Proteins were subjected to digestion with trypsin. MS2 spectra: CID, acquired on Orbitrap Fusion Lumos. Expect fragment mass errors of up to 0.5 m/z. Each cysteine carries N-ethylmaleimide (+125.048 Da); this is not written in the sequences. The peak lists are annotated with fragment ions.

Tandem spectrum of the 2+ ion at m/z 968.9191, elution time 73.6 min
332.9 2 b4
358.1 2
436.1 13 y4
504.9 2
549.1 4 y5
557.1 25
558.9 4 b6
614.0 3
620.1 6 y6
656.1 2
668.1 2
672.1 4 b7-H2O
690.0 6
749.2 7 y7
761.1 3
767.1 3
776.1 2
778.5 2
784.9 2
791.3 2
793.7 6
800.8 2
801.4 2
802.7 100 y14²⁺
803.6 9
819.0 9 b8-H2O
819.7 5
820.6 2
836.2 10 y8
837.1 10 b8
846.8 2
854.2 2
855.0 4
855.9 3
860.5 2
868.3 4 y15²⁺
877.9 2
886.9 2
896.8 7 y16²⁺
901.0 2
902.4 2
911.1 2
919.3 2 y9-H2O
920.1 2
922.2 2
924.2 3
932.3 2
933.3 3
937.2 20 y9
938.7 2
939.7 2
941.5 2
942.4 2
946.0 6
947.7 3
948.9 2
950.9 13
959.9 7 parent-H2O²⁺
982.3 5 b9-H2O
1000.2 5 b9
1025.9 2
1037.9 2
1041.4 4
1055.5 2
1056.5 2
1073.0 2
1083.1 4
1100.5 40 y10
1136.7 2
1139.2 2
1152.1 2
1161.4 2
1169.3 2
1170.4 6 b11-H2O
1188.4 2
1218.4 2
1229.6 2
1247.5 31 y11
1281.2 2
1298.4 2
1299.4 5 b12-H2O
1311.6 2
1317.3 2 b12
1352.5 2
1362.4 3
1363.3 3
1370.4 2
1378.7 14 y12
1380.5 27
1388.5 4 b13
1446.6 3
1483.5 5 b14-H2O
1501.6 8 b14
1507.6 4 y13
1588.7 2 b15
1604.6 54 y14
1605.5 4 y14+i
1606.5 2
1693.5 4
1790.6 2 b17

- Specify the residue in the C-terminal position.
  Lysine, i.e. K.

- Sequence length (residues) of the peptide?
  18 amino acid residues.

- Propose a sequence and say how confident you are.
  GSGMPEMFYTSEAISSDK
Est. probability: 99%
Could also be: none found

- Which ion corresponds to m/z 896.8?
  mz=896.8; ion=y16²⁺; description=the last 16 residues (GMPEMFYTSEAISSDK), charge 2+

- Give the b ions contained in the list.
  b4, b6, b8, b9, b12, b13, b14, b15 and b17.

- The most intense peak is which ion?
  At m/z 802.7 the ion is y14²⁺, which denotes the last 14 residues (PEMFYTSEAISSDK), charge 2+.